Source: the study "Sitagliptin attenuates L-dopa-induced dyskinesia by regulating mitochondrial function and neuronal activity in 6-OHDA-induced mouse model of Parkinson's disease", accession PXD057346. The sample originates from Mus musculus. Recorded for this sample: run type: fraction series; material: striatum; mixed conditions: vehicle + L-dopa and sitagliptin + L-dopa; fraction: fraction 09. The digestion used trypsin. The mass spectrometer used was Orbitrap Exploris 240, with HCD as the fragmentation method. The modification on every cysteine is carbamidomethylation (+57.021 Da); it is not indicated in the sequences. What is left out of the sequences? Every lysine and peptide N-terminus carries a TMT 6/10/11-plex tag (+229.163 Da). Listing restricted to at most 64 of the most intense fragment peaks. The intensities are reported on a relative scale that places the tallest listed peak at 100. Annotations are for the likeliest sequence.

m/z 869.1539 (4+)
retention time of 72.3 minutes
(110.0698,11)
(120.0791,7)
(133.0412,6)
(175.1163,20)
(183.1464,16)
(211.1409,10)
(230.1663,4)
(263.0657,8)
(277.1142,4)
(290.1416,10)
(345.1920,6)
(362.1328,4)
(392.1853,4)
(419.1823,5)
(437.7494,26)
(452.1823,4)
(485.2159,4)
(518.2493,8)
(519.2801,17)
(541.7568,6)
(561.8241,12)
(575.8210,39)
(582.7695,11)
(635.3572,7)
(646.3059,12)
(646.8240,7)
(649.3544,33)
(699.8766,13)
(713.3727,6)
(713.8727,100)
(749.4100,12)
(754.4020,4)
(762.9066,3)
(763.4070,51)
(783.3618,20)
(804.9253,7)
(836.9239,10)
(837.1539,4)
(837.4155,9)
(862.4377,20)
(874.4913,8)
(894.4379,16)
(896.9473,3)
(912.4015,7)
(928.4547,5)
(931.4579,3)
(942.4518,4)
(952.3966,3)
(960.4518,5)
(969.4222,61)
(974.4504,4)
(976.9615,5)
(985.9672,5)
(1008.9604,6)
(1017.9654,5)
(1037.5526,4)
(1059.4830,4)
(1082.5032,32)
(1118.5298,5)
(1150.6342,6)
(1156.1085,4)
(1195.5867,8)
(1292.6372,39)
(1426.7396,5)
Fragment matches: 110.0698: imm. H, 120.0791: imm. F, 133.0412: imm. C(cam), 175.1163: y1, 183.1464: internal PL-CO, 211.1409: internal PL, 230.1663: intact tag, 263.0657: internal M[+15.9949]D, 277.1142: internal FE, 290.1416: y2, 345.1920: b1, 362.1328: internal VM[+15.9949]D, 392.1853: y6++, 419.1823: y3, 437.7494: b4++, 452.1823: internal GEHQ, 485.2159: y8++, 518.2493: y4, 519.2801: b5++, 541.7568: y9++, 575.8210: b6++, 646.3059: y5, 646.8240: y11++, 649.3544: b7++, 713.8727: b8++, 754.4020: b9-H2O++, 763.4070: b9++, 783.3618: y6, 836.9239: b10++, 874.4913: b4, 894.4379: b11++, 912.4015: y7, 952.3966: y8-NH3, 969.4222: y8, 974.4504: b12++, 1008.9604: b13-H2O++, 1017.9654: b13++, 1037.5526: b5, 1082.5032: y9, 1150.6342: b6, 1195.5867: y10, 1292.6372: y11, 1426.7396: b8
Putative IDs:
1) DGKDYIFEVM[+15.9949]DCSM[+15.9949]PLIGEHQVEDR [99%]
Modified residues: oxidation on M10 and oxidation on M14; Molecular formula: C143[13C]8H235N35[15N]2O50S3; Explained intensity: 82%; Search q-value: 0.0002; From protein: Synapsin-2 (Syn2, Q64332); Residues: 380-404; Protein's organism: Mus musculus; Neutral mass: 3472.586 Da